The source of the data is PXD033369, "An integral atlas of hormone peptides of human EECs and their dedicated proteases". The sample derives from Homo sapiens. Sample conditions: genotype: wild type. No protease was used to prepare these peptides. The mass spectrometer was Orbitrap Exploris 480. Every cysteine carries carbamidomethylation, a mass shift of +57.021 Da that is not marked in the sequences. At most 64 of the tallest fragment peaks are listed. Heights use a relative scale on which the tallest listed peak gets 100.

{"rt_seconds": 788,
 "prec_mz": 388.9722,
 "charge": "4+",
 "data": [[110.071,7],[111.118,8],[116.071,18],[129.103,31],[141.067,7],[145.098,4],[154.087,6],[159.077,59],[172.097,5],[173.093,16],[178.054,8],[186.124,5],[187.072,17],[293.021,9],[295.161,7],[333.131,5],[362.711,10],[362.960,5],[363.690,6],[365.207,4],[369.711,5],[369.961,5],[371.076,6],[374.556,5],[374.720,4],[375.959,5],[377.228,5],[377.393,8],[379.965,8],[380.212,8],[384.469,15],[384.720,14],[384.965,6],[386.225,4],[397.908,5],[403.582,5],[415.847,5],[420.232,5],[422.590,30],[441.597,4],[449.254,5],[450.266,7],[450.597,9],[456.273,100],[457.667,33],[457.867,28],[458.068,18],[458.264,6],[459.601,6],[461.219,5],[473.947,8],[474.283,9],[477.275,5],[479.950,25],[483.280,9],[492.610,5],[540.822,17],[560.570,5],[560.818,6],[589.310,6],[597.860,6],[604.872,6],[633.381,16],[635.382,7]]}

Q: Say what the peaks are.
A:
y1 +P 116.071
y2 +G 173.093
y4 +CK 461.219
y5 +K 589.310
y5²⁺ 295.161
y6²⁺ +H 363.690
y7²⁺ +L 420.232
y9²⁺ +LK 540.822
y10²⁺ +K 604.872
y10³⁺ 403.582
y11²⁺ +G 633.381
y11³⁺ 422.590
y12³⁺ +T 456.273
y13³⁺ +A 479.950
b2 +DA 187.072
a2 159.077
prec-H2O⁴⁺ 384.469
internal GK 186.124
imm H 110.071
prec-H2O⁴⁺ isotope 384.720

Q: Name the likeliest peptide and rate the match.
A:
  DATGKLKLHKCKGP 99%

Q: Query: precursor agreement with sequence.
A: Since the calculated m/z is 388.9712, the error works out to +2.7 ppm.

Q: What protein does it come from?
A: Extracellular sulfatase Sulf-2 (SULF2, Q8IWU5), residues 467 to 480.

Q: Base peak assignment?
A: m/z 456.273 is due to y12³⁺, that is, the last 12 residues (TGKLKLHKCKGP), charge 3+.

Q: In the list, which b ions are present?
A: b2.